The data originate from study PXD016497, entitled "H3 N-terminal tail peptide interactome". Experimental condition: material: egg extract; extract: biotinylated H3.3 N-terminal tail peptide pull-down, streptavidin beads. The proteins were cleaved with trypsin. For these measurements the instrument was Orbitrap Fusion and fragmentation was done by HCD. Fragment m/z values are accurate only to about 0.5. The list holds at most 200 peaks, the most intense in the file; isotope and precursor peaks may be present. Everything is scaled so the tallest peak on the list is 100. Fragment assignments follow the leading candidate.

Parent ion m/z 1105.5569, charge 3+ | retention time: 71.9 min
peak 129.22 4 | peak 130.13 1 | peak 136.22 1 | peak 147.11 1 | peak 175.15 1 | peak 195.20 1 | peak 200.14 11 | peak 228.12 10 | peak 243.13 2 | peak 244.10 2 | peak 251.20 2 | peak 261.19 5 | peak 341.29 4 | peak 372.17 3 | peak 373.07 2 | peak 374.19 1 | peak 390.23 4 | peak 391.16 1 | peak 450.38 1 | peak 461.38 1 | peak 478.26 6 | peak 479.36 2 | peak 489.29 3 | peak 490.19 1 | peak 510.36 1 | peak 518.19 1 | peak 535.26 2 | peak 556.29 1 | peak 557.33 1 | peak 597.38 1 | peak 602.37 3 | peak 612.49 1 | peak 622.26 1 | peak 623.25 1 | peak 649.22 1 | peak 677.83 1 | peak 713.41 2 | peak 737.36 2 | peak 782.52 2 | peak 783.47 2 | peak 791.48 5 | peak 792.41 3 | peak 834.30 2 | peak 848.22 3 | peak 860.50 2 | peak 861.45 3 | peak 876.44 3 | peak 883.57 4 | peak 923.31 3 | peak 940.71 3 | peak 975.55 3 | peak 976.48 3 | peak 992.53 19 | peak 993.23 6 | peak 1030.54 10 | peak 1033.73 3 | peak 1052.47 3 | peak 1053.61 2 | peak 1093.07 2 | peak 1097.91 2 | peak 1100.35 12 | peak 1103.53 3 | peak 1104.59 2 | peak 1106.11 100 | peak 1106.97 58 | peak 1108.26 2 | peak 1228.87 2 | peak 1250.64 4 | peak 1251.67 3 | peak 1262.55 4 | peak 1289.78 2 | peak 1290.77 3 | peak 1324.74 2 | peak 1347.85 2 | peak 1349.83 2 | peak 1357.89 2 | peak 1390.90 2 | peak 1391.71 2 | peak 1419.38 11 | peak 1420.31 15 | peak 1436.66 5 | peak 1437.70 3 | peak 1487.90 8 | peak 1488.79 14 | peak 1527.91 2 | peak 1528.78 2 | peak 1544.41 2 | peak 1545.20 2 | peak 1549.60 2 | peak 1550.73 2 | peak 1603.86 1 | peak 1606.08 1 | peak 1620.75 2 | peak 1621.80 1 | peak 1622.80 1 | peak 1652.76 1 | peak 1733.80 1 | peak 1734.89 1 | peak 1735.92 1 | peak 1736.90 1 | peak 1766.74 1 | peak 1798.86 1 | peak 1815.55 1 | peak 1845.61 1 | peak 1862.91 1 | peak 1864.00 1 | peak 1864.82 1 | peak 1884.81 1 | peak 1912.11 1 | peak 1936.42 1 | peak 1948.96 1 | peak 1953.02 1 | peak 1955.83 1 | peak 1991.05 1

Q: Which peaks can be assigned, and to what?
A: y1-H2O (129.22), y1 (147.11), a2 (200.14), b2 (228.12), y2-H2O (243.13), y2-NH3 (244.10), y2 (261.19), b3 (341.29), y3-H2O (372.17), y3 (390.23), y3 isotope (391.16), a4 (450.38), b4-NH3 (461.38), b4 (478.26), b4 isotope (479.36), y4 (489.29), y4 isotope (490.19), b5-NH3 (518.19), b5 (535.26), y5 (602.37), b6 (622.26), y6-H2O (713.41), b7 (737.36), b15-H2O++ (782.52), b15++ (791.48), b16++ (848.22), y7 (860.50), b17++ (883.57), y8 (975.55), y26+++ (992.53), b10 (1052.47), b10 isotope (1053.61), y9 (1103.53), y9 isotope (1104.59), y10 (1250.64), y10 isotope (1251.67), y22++ (1289.78), b13 (1324.74), y24++ (1390.90), y25++ (1419.38), y11 (1436.66), y11 isotope (1437.70), y26++ (1487.90), b27++ (1527.91), y27++ (1544.41), y13 (1620.75), y13 isotope (1621.80), y14 (1733.80), y15 (1862.91), y15 isotope (1864.00), y16 (1991.05)

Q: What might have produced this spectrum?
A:
1. NIIHGSDSVESANKEIALWFKDEELVENK 0.99

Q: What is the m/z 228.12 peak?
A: m/z 228.12: b2, the first 2 residues (NI), charge 1+.